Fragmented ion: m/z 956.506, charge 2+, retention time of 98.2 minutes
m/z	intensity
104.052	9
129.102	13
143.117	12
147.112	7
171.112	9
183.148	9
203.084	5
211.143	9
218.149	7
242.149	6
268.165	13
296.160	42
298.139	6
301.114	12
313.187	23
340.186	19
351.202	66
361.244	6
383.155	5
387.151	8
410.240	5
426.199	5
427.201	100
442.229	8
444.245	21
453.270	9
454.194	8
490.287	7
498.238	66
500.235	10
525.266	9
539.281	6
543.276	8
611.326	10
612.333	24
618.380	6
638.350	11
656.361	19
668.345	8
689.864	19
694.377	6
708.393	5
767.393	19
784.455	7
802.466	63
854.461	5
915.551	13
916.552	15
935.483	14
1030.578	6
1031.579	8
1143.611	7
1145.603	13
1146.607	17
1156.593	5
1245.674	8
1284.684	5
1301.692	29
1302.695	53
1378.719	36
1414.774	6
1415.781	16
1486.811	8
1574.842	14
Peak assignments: y1 +K at 147.112, y3 +TL at 361.244, y4 +E at 490.287, y5 +K at 618.380, y7 +PS at 802.466, y8 +I at 915.551, y9 +D at 1030.578, y10 +D at 1145.603, y12 +GV at 1301.692, y13 +I at 1414.774, b3 +[Gln->pyro-Glu]-QAI at 296.160, b4 +M at 427.201, b5 +A at 498.238, b6 +I at 611.326, b7 +G at 668.345, y1-18 at 129.102, y7-18 at 784.455, a3 at 268.165, int IP-28 at 183.148, int MA at 203.084, int IP at 211.143, int PSK at 313.187, int GVDD at 387.151, int PSKE at 442.229, int PSKET at 543.276, int PSKETL at 656.361, M immonium at 104.052, y8 M+1 at 916.552, y10 M+1 at 1146.607
Shortlist:
#1 [Gln->pyro-Glu]-QAIMAIGVDDIPSKETLK, probability 0.99
Mods: cyclisation to pyroglutamate on the N-terminus | Elemental formula: C84H142N20O28S | Explained intensity: 53%
Looks chimeric with: GLANDLPLELTGTPVPPSKDIEPAPEAK, 3+, precursor 957.18. Ions: b2 at 171.112, y2 at 218.149, b3 at 242.149, y4 at 444.245, y6 at 612.333, y8 at 854.461, y13 at 1378.719, y15 at 1574.842

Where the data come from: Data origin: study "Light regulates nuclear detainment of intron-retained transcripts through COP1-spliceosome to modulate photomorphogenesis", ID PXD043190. Source organism: Arabidopsis thaliana. Sample details: genotype: DCS3 overexpression (HA tag); treatment: immunoprecipitation bait DCS3 (HA tag). Digestion of the proteins employed trypsin. Recorded with HCD fragmentation (instrument: Orbitrap Fusion).